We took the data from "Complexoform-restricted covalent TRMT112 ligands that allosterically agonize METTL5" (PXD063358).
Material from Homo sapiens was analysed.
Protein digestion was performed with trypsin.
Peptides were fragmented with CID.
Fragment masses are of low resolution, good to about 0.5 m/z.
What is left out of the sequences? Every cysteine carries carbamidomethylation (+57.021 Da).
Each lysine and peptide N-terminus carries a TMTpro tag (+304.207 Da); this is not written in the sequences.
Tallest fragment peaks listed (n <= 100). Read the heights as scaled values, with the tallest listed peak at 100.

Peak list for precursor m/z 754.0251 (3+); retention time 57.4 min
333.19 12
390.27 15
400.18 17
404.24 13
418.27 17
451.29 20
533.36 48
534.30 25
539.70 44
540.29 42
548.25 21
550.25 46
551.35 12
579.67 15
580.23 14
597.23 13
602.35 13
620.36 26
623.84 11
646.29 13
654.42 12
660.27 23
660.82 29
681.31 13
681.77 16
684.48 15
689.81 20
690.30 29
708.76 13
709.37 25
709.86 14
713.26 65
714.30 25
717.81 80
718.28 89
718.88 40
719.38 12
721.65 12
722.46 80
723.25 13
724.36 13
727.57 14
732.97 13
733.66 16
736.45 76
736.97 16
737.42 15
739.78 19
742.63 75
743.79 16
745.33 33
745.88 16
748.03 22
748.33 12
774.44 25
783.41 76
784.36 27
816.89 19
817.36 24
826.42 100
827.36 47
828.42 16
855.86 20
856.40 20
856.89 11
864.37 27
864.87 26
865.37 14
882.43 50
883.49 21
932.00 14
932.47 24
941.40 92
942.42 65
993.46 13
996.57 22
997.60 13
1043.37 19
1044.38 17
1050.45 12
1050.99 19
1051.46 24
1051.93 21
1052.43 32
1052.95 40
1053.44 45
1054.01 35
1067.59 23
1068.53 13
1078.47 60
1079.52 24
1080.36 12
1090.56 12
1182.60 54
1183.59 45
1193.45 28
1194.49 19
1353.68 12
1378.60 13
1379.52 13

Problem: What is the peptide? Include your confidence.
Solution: LDSYVNADHDLYCNTR
Confidence: 0.99

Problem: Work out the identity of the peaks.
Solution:
y3 or a1	390.27
b1	418.27
b2	533.36
y8^2	539.70
y4	550.25
y4 M+1	551.35
y9^2	597.23
b3-18	602.35
b3	620.36
b9^2	660.82
y11^2	689.81
y5	713.26
y5 M+1	714.30
b10^2	718.28
y12^2	739.78
precursor-18^3	748.03
b11^2	774.44
b4	783.41
b4 M+1	784.36
y6	826.42
y6 M+1	827.36
y14^2	864.37
b5	882.43
b5 M+1	883.49
y7	941.40
y7 M+1	942.42
b6	996.57
b6 M+1	997.60
b7	1067.59
b7 M+1	1068.53
y8	1078.47
y8 M+1	1079.52
b8	1182.60
b8 M+1	1183.59
y9	1193.45
y9 M+1	1194.49
y11	1378.60
y11 M+1	1379.52